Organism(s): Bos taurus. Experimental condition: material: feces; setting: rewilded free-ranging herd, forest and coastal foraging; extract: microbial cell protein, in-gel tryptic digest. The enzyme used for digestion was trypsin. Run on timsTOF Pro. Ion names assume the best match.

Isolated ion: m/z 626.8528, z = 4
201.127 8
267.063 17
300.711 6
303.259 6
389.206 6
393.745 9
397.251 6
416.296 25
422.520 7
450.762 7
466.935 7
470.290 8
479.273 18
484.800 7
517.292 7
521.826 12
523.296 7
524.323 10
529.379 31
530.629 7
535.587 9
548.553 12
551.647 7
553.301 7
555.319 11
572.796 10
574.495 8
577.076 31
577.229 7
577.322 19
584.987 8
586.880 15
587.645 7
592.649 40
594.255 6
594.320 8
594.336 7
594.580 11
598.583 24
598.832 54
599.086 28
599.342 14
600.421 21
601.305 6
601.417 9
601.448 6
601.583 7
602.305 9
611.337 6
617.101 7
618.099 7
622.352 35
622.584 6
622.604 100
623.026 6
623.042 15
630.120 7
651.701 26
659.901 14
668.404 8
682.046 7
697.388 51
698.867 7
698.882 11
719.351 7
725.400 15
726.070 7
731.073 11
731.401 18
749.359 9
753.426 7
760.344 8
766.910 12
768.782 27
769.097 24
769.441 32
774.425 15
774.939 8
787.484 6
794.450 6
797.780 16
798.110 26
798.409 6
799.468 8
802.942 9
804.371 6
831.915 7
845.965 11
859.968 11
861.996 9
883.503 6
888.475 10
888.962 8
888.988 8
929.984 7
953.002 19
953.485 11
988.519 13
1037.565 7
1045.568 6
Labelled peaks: 416.296 [y3 +LKR]; 529.379 [y4 +I]; 600.421 [y5 +A]; 300.711 [y5 2+]; 393.745 [y7 2+ +GE]; 450.762 [y8 2+ +N]; 479.273 [y9 2+ +G]; 698.882 [y13 2+]; 584.987 [y16 3+ +TRV]; 651.701 [y18 3+ +SL]; 1045.568 [y19 2+ +H]; 697.388 [y19 3+]; 731.073 [y20 3+ +T]; 548.553 [y20 4+]; 797.780 [y22 3+ +SL]; 598.583 [y22 4+]; 201.127 [b2 +IS]; 659.901 [b12 2+]; 774.425 [b14 2+ +ND]; 802.942 [b15 2+ +G]; 859.968 [b16 2+ +N]; 888.475 [b17 2+ +G]; 592.649 [b17 3+]; 953.002 [b18 2+ +E]; 988.519 [b19 2+ +A]; 883.503 [y8-NH3]; 397.251 [b4-H2O]; 622.352 [prec-H2O 4+]; 622.604 [prec-NH3 4+]; 598.832 [y22 4+ isotope]; 599.086 [y22 4+ 2nd isotope]; 599.342 [y22 4+ 3rd isotope]; 731.401 [y20 3+ isotope]; 798.110 [y22 3+ isotope]
Call: ISLTHSLTRVPINDGNGEAILKR, high
Mods: none
Elemental formula: C108H186N34O34
Calculated monoisotopic mass: 2503.3871 Da
Share of listed intensity explained: 53%
Protein match: Complement C3 (C3, Q2UVX4)
Residues: 281-303
Species: Bos taurus
Stretches of unproven order: S6-L7, T8-V10, P11-I12, N13-D14, L21-R23